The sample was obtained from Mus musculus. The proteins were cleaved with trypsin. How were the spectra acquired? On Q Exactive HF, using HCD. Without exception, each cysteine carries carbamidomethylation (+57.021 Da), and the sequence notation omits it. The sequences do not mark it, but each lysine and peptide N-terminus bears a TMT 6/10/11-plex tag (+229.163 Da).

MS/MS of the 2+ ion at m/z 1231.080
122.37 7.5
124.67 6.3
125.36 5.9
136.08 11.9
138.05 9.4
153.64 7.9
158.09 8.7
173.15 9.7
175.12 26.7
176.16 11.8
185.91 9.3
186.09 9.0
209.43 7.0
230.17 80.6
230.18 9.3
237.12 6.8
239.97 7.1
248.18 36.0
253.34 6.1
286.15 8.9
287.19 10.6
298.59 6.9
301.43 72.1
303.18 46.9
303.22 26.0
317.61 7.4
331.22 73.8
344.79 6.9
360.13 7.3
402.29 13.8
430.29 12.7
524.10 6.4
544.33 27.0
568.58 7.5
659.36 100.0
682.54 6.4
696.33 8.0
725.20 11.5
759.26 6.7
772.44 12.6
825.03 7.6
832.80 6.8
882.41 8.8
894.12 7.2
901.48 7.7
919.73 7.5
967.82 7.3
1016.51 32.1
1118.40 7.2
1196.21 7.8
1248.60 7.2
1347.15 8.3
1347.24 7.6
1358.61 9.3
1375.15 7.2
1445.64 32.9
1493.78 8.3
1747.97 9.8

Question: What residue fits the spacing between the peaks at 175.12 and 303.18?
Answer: The gap equals 128.06 and corresponds to glutamine (Q), which has a residue mass of 128.06.

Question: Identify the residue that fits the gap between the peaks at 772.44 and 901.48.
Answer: The gap amounts to 129.04; the matching residue is glutamate (E) at residue mass 129.04.

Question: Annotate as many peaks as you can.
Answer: immonium Y = 136.08 | y1-NH3 = 158.09 | y1 = 175.12 | int GQ = 186.09 | tag ion = 230.17 | y2-NH3 = 286.15 | y2 = 303.18 | a1 = 303.22 | b1 = 331.22 | a2 = 402.29 | b2 = 430.29 | b3 = 544.33 | b4 = 659.36 | y5 = 696.33 | b5 = 772.44 | y6 = 882.41 | b6 = 901.48 | b7 = 1016.51 | b9-H2O = 1248.60 | y10 = 1358.61 | y11 = 1445.64

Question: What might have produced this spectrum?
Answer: TVNDLEDSYGQQWTYEQR 99%

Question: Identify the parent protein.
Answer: Sodium/potassium-transporting ATPase subunit alpha-3 (Atp1a3, Q6PIC6), residues 884 to 901.

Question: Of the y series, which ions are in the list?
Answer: y1, y2, y5, y6, y10 and y11.